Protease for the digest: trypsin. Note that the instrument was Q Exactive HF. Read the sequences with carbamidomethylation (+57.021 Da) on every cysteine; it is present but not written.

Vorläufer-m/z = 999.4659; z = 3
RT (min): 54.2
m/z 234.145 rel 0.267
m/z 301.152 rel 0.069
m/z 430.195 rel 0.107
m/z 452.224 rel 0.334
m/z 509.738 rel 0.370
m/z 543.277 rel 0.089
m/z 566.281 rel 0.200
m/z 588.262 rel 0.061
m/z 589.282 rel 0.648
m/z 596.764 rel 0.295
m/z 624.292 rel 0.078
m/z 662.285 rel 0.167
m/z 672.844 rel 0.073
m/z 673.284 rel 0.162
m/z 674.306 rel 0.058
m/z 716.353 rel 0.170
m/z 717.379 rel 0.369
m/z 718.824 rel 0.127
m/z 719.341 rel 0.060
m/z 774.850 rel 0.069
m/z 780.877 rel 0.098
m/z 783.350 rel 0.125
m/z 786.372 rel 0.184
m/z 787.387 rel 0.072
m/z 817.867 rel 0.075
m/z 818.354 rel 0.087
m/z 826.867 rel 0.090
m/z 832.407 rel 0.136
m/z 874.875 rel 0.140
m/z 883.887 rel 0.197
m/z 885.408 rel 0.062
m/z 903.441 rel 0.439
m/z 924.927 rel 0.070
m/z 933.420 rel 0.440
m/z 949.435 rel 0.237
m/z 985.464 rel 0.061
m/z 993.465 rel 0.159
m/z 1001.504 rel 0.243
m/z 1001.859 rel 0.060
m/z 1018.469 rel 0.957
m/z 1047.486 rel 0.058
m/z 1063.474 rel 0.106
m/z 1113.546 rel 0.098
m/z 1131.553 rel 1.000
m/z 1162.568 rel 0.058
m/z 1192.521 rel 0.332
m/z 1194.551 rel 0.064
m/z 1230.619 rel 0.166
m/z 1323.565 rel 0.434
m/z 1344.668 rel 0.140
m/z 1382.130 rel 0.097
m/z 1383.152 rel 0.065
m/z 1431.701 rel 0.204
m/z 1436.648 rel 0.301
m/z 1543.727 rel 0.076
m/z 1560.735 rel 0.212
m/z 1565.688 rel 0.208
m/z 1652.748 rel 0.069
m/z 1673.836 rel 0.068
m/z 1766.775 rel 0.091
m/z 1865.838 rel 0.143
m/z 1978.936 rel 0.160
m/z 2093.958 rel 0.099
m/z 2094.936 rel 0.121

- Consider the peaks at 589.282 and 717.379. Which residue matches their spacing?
  The distance between the peaks is 128.097, which fits the residue mass of lysine (K), 128.095.

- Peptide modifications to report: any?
  The answer is yes: deamidation on N18.

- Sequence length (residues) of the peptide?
  26 residues.

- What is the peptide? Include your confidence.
  TREGNDLYNEMIESNVIN(deam)ADKPEESK
Confidence: 99%

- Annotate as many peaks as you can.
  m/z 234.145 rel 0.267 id y2
m/z 301.152 rel 0.069 id internal SNV
m/z 430.195 rel 0.107 id internal ESNV
m/z 452.224 rel 0.334 id y8^2
m/z 509.738 rel 0.370 id y9^2
m/z 543.277 rel 0.089 id n/a
m/z 566.281 rel 0.200 id y10^2
m/z 588.262 rel 0.061 id n/a
m/z 589.282 rel 0.648 id y5
m/z 596.764 rel 0.295 id b10^2
m/z 624.292 rel 0.078 id n/a
m/z 662.285 rel 0.167 id b11^2
m/z 672.844 rel 0.073 id y12^2
m/z 673.284 rel 0.162 id b6
m/z 674.306 rel 0.058 id n/a
m/z 716.353 rel 0.170 id y13^2
m/z 717.379 rel 0.369 id y6
m/z 718.824 rel 0.127 id b12^2
m/z 719.341 rel 0.060 id n/a
m/z 774.850 rel 0.069 id n/a
m/z 780.877 rel 0.098 id y14^2
m/z 783.350 rel 0.125 id b13^2
m/z 786.372 rel 0.184 id b7
m/z 787.387 rel 0.072 id n/a
m/z 817.867 rel 0.075 id b14-H2O^2
m/z 818.354 rel 0.087 id b14-NH3^2
m/z 826.867 rel 0.090 id b14^2
m/z 832.407 rel 0.136 id y7
m/z 874.875 rel 0.140 id b15-H2O^2
m/z 883.887 rel 0.197 id b15^2
m/z 885.408 rel 0.062 id n/a
m/z 903.441 rel 0.439 id y8
m/z 924.927 rel 0.070 id n/a
m/z 933.420 rel 0.440 id b16^2
m/z 949.435 rel 0.237 id b8
m/z 985.464 rel 0.061 id n/a
m/z 993.465 rel 0.159 id p-H2O^3
m/z 1001.504 rel 0.243 id n/a
m/z 1001.859 rel 0.060 id n/a
m/z 1018.469 rel 0.957 id y9
m/z 1047.486 rel 0.058 id b18^2
m/z 1063.474 rel 0.106 id b9
m/z 1113.546 rel 0.098 id y10-H2O
m/z 1131.553 rel 1.000 id y10
m/z 1162.568 rel 0.058 id y20^2
m/z 1192.521 rel 0.332 id b10
m/z 1194.551 rel 0.064 id n/a
m/z 1230.619 rel 0.166 id y11
m/z 1323.565 rel 0.434 id b11
m/z 1344.668 rel 0.140 id y12
m/z 1382.130 rel 0.097 id b24^2
m/z 1383.152 rel 0.065 id n/a
m/z 1431.701 rel 0.204 id y13
m/z 1436.648 rel 0.301 id b12
m/z 1543.727 rel 0.076 id y14-NH3
m/z 1560.735 rel 0.212 id y14
m/z 1565.688 rel 0.208 id b13
m/z 1652.748 rel 0.069 id n/a
m/z 1673.836 rel 0.068 id y15
m/z 1766.775 rel 0.091 id b15
m/z 1865.838 rel 0.143 id b16
m/z 1978.936 rel 0.160 id b17
m/z 2093.958 rel 0.099 id b18
m/z 2094.936 rel 0.121 id n/a

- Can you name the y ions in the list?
  y2, y5, y6, y7, y8, y9, y10, y11, y12, y13, y14, y15 and y20.

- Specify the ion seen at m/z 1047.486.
  The peak at m/z 1047.486 is b18^2: the first 18 residues (TREGNDLYNEMIESNVIN), charge 2+.